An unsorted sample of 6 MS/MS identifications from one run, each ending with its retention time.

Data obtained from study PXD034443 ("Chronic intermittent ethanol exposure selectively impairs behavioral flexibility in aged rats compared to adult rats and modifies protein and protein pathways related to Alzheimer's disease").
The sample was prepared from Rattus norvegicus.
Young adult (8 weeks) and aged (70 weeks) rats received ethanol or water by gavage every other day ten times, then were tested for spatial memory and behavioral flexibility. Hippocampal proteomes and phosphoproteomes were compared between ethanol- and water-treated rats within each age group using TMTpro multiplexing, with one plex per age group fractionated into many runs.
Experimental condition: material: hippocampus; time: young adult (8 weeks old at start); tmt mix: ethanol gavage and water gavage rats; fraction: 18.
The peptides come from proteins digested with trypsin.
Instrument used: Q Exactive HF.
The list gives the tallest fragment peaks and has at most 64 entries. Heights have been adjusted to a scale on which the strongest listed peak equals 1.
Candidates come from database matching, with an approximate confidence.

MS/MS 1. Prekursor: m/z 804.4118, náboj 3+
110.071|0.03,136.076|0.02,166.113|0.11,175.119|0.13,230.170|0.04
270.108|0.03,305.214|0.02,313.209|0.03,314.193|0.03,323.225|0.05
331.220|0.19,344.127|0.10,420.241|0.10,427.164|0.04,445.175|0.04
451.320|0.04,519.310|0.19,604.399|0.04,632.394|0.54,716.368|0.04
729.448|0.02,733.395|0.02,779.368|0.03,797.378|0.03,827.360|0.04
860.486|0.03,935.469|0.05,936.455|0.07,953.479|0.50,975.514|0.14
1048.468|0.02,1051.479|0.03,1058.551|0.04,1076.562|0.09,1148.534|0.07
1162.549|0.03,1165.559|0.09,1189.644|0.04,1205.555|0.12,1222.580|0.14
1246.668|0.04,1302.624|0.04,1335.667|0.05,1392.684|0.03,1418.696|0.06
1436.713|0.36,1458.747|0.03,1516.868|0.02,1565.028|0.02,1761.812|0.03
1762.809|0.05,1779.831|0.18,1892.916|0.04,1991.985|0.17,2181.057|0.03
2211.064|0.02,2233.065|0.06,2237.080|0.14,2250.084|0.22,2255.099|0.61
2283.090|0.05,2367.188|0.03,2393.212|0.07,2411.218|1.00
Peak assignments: 175.119 = y1; 331.220 = y2; 166.113 = y2++; 733.395 = y6; 953.479 = y8; 1165.559 = y10; 1222.580 = y11; 1335.667 = y12; 1436.713 = y13; 1779.831 = y16; 1892.916 = y17; 1991.985 = y18; 420.241 = b1; 519.310 = b2; 632.394 = b3; 729.448 = b4; 860.486 = b5; 975.514 = b6; 1076.562 = b7; 1189.644 = b8; 1246.668 = b9; 1458.747 = b11; 313.209 = y2-H2O; 314.193 = y2-NH3; 716.368 = y6-NH3; 935.469 = y8-H2O; 936.455 = y8-NH3; 1051.479 = y9-NH3; 1148.534 = y10-NH3; 1205.555 = y11-NH3; 1418.696 = y13-H2O; 1761.812 = y16-H2O; 1762.809 = y16-NH3; 1058.551 = b7-H2O; 604.399 = a3; 2411.218 = p; 270.108 = int(GPD); 344.127 = int(PMD); 445.175 = int(PMDT); 136.076 = Y immonium; 305.214 = intact tag
Leading candidate: [TMTpro]-DVIPMDTLGPDGYSTVDRR (confident)
tR = 68.0 min

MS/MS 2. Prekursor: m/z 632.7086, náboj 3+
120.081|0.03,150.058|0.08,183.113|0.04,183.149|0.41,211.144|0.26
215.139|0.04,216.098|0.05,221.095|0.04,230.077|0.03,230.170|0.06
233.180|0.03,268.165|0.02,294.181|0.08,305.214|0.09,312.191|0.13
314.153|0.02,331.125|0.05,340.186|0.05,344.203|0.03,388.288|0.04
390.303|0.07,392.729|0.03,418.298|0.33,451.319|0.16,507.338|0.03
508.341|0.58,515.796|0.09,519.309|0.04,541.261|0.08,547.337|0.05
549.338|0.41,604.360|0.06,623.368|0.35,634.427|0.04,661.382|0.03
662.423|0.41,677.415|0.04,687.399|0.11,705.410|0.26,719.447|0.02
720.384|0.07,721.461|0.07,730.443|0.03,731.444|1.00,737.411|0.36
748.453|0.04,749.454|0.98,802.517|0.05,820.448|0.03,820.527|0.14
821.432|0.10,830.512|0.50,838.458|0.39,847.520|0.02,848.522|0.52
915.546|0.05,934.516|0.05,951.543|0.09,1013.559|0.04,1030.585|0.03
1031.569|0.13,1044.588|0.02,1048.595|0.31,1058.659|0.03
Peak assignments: 451.319 = y1; 508.341 = y2; 623.368 = y3; 312.191 = y3++; 737.411 = y4; 838.458 = y5; 951.543 = y6; 1048.595 = y7; 418.298 = b1; 549.338 = b2; 662.423 = b3; 749.454 = b4; 848.522 = b5; 1058.659 = b7; 720.384 = y4-NH3; 820.448 = y5-H2O; 821.432 = y5-NH3; 934.516 = y6-NH3; 1030.585 = y7-H2O; 1031.569 = y7-NH3; 515.796 = y7-H2O++; 731.444 = b4-H2O; 830.512 = b5-H2O; 390.303 = a1; 634.427 = a3; 721.461 = a4; 820.527 = a5; 183.149 = int(PL-CO); 211.144 = int(PL); 215.139 = int(LT); 216.098 = int(TN); 230.077 = int(ND); 331.125 = int(TND); 541.261 = int(PLTND); 305.214 = intact tag
Leading candidate: [TMTpro]-LMLSVPLTNDGK[TMTpro] (confident)
tR = 85.4 min

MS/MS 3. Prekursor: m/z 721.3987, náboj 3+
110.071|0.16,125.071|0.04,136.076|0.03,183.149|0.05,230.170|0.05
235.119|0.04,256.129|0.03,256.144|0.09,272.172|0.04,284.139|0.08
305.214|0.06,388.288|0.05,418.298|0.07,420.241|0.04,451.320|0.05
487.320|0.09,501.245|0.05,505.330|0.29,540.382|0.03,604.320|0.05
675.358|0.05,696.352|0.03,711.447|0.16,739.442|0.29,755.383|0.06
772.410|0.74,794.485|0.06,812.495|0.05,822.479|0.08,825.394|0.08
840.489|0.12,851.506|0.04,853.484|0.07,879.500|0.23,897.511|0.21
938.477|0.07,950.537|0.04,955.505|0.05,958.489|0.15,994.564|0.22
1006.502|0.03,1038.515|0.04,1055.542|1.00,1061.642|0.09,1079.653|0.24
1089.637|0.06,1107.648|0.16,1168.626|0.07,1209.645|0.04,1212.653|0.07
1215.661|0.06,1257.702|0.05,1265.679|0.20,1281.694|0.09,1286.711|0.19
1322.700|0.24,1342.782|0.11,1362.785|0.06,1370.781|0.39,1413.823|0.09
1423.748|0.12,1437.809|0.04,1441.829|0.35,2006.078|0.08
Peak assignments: 272.172 = y2; 604.320 = y5; 675.358 = y6; 772.410 = y7; 958.489 = y8; 1055.542 = y9; 1168.626 = y10; 1265.679 = y11; 1322.700 = y12; 1423.748 = y13; 418.298 = b1; 505.330 = b2; 739.442 = b4; 840.489 = b5; 897.511 = b6; 994.564 = b7; 1107.648 = b8; 755.383 = y7-NH3; 1038.515 = y9-NH3; 487.320 = b2-H2O; 822.479 = b5-H2O; 879.500 = b6-H2O; 1089.637 = b8-H2O; 711.447 = a4; 812.495 = a5; 1079.653 = a8; 235.119 = int(PH); 256.129 = int(TGP); 256.144 = int(PW-CO); 284.139 = int(PW); 501.245 = int(PAGFQ); 110.071 = H immonium; 305.214 = intact tag
Leading candidate: [TMTpro]-LSPHTGPLPWPAGFQPR (confident)
tR = 74.1 min

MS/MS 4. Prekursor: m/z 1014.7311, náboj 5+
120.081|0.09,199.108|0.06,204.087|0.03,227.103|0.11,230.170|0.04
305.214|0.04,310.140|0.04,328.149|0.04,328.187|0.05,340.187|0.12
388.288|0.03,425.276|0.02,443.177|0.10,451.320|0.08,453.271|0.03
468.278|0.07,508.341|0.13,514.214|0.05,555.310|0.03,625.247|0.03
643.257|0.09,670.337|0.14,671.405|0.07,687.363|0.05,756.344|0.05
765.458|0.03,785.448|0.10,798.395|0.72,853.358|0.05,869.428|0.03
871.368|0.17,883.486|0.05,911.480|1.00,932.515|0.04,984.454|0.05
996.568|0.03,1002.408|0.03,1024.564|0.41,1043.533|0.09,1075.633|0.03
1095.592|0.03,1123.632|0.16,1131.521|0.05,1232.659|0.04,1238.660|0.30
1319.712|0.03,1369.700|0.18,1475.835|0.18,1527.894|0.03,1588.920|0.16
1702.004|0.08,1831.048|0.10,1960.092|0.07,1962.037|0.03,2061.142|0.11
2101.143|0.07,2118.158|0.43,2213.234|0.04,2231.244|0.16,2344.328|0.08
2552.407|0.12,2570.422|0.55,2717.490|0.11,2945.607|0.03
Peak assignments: 451.320 = y1; 508.341 = y2; 671.405 = y3; 785.448 = y4; 1043.533 = y6; 1475.835 = y7; 1588.920 = y8; 1702.004 = y9; 1831.048 = y10; 1960.092 = y11; 2061.142 = y12; 2118.158 = y13; 2231.244 = y14; 2344.328 = y15; 2570.422 = y17; 2717.490 = y18; 2945.607 = y20; 468.278 = b1; 555.310 = b2; 670.337 = b3; 798.395 = b4; 911.480 = b5; 1024.564 = b6; 1123.632 = b7; 1238.660 = b8; 1369.700 = b9; 2101.143 = y13-NH3; 2213.234 = y14-H2O; 2552.407 = y17-H2O; 883.486 = a5; 996.568 = a6; 199.108 = int(PT); 227.103 = int(PE); 310.140 = int(PTE-H2O); 328.149 = int(PTE); 328.187 = int(IVD); 340.187 = int(PEL); 443.177 = int(PTED); 453.271 = int(PELI); 514.214 = int(PTEDA); 643.257 = int(PTEDAE); 120.081 = F immonium; 305.214 = intact tag
Leading candidate: [TMTpro]-YSDQLIVDMPTEDAELDLFPELIGTEEIIK[TMTpro]EENYGK[TMTpro] (confident)
tR = 105.3 min

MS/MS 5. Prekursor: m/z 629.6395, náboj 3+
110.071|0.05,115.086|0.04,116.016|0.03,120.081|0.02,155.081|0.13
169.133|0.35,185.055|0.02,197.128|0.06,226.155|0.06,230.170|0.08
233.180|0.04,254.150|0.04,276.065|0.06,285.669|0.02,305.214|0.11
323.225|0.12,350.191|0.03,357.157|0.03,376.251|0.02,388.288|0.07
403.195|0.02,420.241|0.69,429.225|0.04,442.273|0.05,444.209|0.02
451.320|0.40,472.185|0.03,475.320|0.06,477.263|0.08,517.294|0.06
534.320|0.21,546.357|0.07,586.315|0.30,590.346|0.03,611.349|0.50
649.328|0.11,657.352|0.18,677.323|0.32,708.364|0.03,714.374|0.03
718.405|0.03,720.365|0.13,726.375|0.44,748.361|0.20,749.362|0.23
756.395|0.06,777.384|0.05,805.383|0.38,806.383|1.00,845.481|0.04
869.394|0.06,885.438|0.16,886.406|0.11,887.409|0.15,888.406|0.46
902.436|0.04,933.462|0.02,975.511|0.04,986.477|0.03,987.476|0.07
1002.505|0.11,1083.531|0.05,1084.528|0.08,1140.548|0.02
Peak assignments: 451.320 = y1; 611.349 = y2; 726.375 = y3; 886.406 = y4; 420.241 = b1; 517.294 = b2; 677.323 = b3; 748.361 = b4; 805.383 = b5; 902.436 = b6; 708.364 = y3-H2O; 649.328 = a3; 720.365 = a4; 777.384 = a5; 254.150 = int(GPV); 357.157 = int(PVC[Carbamidomethyl]); 472.185 = int(PVC[Carbamidomethyl]D); 305.214 = intact tag
Leading candidate: [TMTpro]-DPC[Carbamidomethyl]AGPVC[Carbamidomethyl]DC[Carbamidomethyl]K[TMTpro] (confident)
tR = 41.0 min

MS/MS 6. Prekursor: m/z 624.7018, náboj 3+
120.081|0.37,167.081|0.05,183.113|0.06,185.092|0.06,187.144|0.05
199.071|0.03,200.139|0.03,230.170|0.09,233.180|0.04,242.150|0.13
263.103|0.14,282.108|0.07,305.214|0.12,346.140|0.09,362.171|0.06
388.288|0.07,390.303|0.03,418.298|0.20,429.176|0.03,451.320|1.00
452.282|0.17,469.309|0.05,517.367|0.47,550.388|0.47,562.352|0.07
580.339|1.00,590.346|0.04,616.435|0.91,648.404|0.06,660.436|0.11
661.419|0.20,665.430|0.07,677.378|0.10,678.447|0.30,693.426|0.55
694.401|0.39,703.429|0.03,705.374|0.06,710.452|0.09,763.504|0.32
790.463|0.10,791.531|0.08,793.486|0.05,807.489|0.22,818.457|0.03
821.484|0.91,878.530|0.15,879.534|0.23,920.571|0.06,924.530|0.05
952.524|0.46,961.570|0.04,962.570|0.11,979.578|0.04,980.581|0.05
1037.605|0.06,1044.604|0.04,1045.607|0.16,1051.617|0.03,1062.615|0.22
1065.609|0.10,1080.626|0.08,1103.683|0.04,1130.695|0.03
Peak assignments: 451.320 = y1; 694.401 = y3; 807.489 = y4; 920.571 = y5; 1051.617 = y6; 590.346 = y7++; 452.282 = b1; 580.339 = b2; 693.426 = b3; 821.484 = b4; 952.524 = b5; 1065.609 = b6; 562.352 = y2-H2O; 677.378 = y3-NH3; 790.463 = y4-NH3; 665.430 = a3; 793.486 = a4; 924.530 = a5; 242.150 = int(QI); 120.081 = F immonium; 305.214 = intact tag
Leading candidate: [TMTpro]-FQIQMLLNEK[TMTpro] (confident)
Probably co-isolated: [TMTpro]-LVVFDTTLQVK[TMTpro] (3+), giving 517.367 = b2; 550.388 = y2; 616.435 = b3; 678.447 = y3; 763.504 = b4; 791.531 = y4; 878.530 = b5; 979.578 = b6; 1080.626 = b7
tR = 90.5 min